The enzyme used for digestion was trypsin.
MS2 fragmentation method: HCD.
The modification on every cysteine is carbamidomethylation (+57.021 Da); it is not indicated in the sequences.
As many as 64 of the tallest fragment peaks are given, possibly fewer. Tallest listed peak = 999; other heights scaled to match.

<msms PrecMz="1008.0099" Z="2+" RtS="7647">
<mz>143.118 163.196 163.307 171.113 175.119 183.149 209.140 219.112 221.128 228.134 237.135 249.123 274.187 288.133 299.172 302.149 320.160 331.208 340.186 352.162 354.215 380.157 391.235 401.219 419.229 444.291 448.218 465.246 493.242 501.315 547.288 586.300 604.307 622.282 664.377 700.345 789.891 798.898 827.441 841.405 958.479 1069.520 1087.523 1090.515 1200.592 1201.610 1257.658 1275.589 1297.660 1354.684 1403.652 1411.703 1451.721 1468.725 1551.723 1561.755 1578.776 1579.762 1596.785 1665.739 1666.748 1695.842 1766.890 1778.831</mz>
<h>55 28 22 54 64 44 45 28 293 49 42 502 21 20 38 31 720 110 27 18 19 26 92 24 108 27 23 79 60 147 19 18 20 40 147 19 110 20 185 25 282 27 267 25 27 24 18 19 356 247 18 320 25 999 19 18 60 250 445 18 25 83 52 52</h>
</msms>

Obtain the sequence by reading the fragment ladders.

The precursor at m/z 1008.0099, charge 2+, has a neutral mass of 2014.005 Da.

From the C-terminus, the y series, with water plus one proton (19.018) as its origin:
y1 175.119: +156.101 = R
y2 274.187: +99.068 = V
y3 331.208: +57.021 = G
y4 444.291: +113.083 = L/I
y5 501.315: +57.024 = G
y6 664.377: +163.062 = Y
y7 827.441: +163.064 = Y
y8 958.479: +131.038 = M
y9 1087.523: +129.044 = E
y11 1297.660: +210.137 = a gap, perhaps L/I + P
y12 1354.684: +57.024 = G
y13 1411.703: +57.019 = G
y14 1468.725: +57.022 = G
y15 1596.785: +128.060 = Q
y16 1695.842: +99.057 = V
y17 1766.890: +71.048 = A
From: last y ion; to: whole peptide (MH+); difference: 248.12 = a gap, perhaps F + T

b series, read from the N-terminus, starting from a proton (1.007):
b2 249.123: +248.116 = a gap, perhaps F + T
b3 320.160: +71.037 = A
b4 419.229: +99.069 = V
b5 547.288: +128.059 = Q
b6 604.307: +57.019 = G

Putting the steps together: <gap 248.116>AVQGGG<gap 210.137>EMYYGLGVR. This is not a full sequence. Mass does not tell L from I, so L stands for either.

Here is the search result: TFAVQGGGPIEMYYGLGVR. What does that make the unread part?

Gap 248.116 -> TF (248.116)
Gap 210.137 -> PI (210.137)
The peptide's calculated mass is 2013.998 Da.

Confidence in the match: high
Peaks accounted for:
1468.725 → y14
320.160 → b3
249.123 → b2
1596.785 → y15
1297.660 → y11
1411.703 → y13
221.128 → a2
958.479 → y8
1087.523 → y9
1579.762 → y15-NH3
1354.684 → y12
827.441 → y7
664.377 → y6
501.315 → y5
789.891 → y15-H2O²⁺
331.208 → y3
419.229 → b4
391.235 → a4
1695.842 → y16
175.119 → y1
1578.776 → y15-H2O
143.118 → int. AV-CO
171.113 → int. AV
1766.890 → y17
228.134 → int. VQ
299.172 → int. AVQ
302.149 → b3-H2O
219.112 → int. FA
340.186 → int. PIE
444.291 → y4
1069.520 → y9-H2O
401.219 → b4-H2O
274.187 → y2
604.307 → b6
798.898 → y15²⁺
700.345 → b8-H2O
547.288 → b5
586.300 → b6-H2O